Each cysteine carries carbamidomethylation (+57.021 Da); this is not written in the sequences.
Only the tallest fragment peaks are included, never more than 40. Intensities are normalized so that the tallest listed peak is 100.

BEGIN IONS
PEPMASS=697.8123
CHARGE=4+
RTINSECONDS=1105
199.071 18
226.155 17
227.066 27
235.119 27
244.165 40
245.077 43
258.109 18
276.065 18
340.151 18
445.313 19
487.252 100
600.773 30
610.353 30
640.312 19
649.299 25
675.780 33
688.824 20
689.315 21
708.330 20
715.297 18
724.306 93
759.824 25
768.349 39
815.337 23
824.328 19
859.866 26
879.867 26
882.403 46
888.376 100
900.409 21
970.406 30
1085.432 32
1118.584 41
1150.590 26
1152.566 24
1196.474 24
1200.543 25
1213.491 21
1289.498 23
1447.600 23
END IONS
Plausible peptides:
1) EDLEGKNNLGAEAPHQN(deam)GECHPNEK (confidence 98%)
Mods: deamidation on N17
Elemental formula: C113H174N36O45S
Monoisotopic mass: 2787.2154 Da
Organism: Mus musculus
Residues whose order the peaks leave open: E1-D2, L3-N8, A11-E12, G18-H21, P22-K25
Fragment ions:
227.066 → b2-H2O
235.119 → internal PH
245.077 → b2
258.109 → internal GAE
340.151 → b3-H2O
487.252 → y4
675.780 → y11^2+
715.297 → y12-H2O^2+
724.306 → y12^2+
759.824 → y13^2+
768.349 → b7-H2O
815.337 → y14-H2O^2+
859.866 → y15^2+
879.867 → y16-NH3^2+
882.403 → b8-H2O
888.376 → y16^2+
900.409 → b8
970.406 → y8
1085.432 → y9
1196.474 → y10-NH3
1213.491 → y10
1447.600 → y12

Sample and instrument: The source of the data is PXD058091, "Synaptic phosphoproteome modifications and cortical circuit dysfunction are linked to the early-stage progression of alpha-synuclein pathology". The specimen is from Mus musculus. Conditions of this sample: strain: C57; material: sensorimotor cortex homogenate; treatment: alpha-synuclein preformed fibrils; time: 3 months post-injection; extract: phosphopeptide enrichment (PolyMAC). Protease for the digest: trypsin. Instrument used: Orbitrap Fusion Lumos. Fragmentation used: HCD.